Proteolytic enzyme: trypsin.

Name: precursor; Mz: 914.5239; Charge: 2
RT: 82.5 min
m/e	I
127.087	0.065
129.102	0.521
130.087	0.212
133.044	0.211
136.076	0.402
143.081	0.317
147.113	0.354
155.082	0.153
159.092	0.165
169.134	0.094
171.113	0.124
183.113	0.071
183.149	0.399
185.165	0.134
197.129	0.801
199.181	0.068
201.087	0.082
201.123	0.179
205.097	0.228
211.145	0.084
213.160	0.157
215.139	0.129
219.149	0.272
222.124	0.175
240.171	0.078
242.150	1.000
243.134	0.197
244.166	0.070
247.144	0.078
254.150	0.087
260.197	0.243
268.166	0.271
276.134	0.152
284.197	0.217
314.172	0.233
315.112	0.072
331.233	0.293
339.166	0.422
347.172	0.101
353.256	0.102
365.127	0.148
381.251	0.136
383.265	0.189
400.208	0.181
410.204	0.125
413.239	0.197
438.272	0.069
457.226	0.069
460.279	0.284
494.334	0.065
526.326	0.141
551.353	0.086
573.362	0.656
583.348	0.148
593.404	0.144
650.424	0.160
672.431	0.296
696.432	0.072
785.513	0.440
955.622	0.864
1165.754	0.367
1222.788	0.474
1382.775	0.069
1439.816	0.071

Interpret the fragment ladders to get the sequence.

The precursor is at m/z 914.5239, its charge is 2+, and its neutral mass is 1827.033 Da.

y ions in order from the C-terminus, measured from water plus a proton (19.018):
y1 147.113: +128.095 = K
y2 260.197: +113.084 = L/I
y3 331.233: +71.036 = A
y4 460.279: +129.046 = E
y5 573.362: +113.083 = L/I
y6 672.431: +99.069 = V
y7 785.513: +113.082 = L/I
y9 955.622: +170.109 = a gap, perhaps A + V, or G + L/I
y11 1165.754: +210.132 = a gap, perhaps L/I + P
y12 1222.788: +57.034 = G
Gap from the last y ion to MH+: 605.25 = unidentified residues

Reading the b ions from the N-terminus, with a proton (1.007) as the start:
b2 143.081: +142.074 = a gap consistent with A + A
b3 242.150: +99.069 = V

From b 242.150, y 1222.788 and the neutral mass: 364.11 = unidentified residues

So far the sequence reads [gap 142.074]V[gap 364.11]G[gap 210.132][gap 170.109]LVLEALK, with masses in place of the unread parts. I and L are not distinguished.

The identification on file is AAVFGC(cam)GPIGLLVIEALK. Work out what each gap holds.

- AA: calculated 142.074, observed 142.074
- FGC(cam): calculated 364.121, observed 364.11
- PI: calculated 210.137, observed 210.132
- GL: calculated 170.106, observed 170.109
Peptide mass: 1827.033 Da (calculated).

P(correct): 99%
Peak labels:
- y1, 147.113
- y2, 260.197
- y3, 331.233
- y4, 460.279
- y5, 573.362
- y6, 672.431
- y7, 785.513
- y9, 955.622
- y11, 1165.754
- y12, 1222.788
- y14, 1439.816
- b2, 143.081
- b3, 242.150
- y1-H2O, 129.102
- y1-NH3, 130.087
- internal GP-CO, 127.087
- internal GP, 155.082
- internal AV, 171.113
- internal PI-CO, 183.149
- internal LV-CO, 185.165
- internal EA, 201.087
- internal FG, 205.097
- internal PI, 211.145
- internal LV, 213.160
- internal IE-CO, 215.139
- internal VF-CO, 219.149
- internal IE, 243.134
- internal VF, 247.144
- internal GPI, 268.166
- internal IGL, 284.197
- internal IEA, 314.172
- internal C(cam)GP, 315.112
- internal FGC(cam), 365.127
- internal PIGL, 381.251
- internal GLLV, 383.265
- internal VIEA, 413.239
- internal PIGLL, 494.334
- internal PIGLLV, 593.404
- immonium C(cam), 133.044